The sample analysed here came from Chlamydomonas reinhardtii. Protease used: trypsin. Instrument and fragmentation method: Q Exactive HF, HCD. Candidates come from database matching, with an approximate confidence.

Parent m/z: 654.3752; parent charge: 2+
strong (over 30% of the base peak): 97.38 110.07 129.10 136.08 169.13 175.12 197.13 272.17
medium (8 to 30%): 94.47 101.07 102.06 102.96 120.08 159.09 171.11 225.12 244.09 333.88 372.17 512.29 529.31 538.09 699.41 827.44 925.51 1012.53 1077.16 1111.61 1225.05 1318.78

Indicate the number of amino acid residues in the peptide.
Number of residues: 13.

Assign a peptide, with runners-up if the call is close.
PVVSPEAVPGSLR
Conf.: 99%

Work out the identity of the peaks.
102.06 → imm. E
169.13 → a(2)
175.12 → y(1)
197.13 → b(2)
512.29 → y(5)-NH3
529.31 → y(5)
699.41 → y(7)
925.51 → y(9)
1012.53 → y(10)
1111.61 → y(11)

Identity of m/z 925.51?
The peak at m/z 925.51 is the ion y(9), which here means the last 9 residues (PEAVPGSLR), charge 1+.

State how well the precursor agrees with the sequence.
Calculation gives m/z 654.3695, hence an error of +8.7 ppm.

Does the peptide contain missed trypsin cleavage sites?
Zero missed sites.